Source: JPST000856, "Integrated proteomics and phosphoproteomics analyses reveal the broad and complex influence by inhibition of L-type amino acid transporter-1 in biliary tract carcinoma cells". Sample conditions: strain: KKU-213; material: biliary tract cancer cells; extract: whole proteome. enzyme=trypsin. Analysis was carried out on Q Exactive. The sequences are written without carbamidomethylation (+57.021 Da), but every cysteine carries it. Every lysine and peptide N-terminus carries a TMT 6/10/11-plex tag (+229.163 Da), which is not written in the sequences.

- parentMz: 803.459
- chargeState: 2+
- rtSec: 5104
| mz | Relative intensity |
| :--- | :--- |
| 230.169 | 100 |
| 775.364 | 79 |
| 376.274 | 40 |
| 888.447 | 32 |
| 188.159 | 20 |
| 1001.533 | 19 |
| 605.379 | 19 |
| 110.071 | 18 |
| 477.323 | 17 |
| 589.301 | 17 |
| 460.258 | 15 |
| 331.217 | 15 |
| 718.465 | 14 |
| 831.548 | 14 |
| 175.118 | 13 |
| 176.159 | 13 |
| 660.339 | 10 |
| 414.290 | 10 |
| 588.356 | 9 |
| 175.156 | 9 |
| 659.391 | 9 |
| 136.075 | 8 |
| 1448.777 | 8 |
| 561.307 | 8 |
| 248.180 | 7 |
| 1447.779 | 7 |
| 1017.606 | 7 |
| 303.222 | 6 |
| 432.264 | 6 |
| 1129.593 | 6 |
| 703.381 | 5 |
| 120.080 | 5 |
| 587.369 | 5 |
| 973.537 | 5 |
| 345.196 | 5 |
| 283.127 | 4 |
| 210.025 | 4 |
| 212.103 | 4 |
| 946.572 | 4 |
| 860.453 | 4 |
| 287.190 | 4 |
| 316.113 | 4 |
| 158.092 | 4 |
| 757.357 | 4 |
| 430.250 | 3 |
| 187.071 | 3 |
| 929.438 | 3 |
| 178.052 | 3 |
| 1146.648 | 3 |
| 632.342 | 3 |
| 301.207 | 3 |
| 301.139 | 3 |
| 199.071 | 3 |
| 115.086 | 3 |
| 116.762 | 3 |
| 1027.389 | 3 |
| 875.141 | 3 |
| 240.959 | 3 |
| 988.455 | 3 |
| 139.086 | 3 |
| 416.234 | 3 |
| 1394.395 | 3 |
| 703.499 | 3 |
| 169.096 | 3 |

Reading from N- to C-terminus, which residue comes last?
Lysine, symbol K.

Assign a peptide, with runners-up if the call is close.
TEEADLLQTK, 0.99

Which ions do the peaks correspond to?
m/z 230.169: intact tag
m/z 775.364: b_5
m/z 376.274: y_1
m/z 888.447: b_6
m/z 1001.533: b_7
m/z 605.379: y_3
m/z 477.323: y_2
m/z 589.301: b_3
m/z 460.258: b_2
m/z 331.217: b_1
m/z 718.465: y_4
m/z 831.548: y_5
m/z 660.339: b_4
m/z 588.356: y_3-NH3
m/z 561.307: a_3
m/z 1017.606: y_7
m/z 303.222: a_1
m/z 432.264: a_2
m/z 1129.593: b_8
m/z 587.369: y_3-H2O
m/z 973.537: a_7
m/z 946.572: y_6
m/z 860.453: a_6
m/z 316.113: EAD internal
m/z 757.357: b_5-H2O
m/z 187.071: AD internal
m/z 1146.648: y_8
m/z 632.342: a_4

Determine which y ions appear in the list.
y1, y2, y3, y4, y5, y6, y7 and y8.

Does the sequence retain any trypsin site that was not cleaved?
Missed cleavages: none.

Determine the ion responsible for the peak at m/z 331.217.
m/z 331.217 is due to b_1, that is, the first residue (T), charge 1+.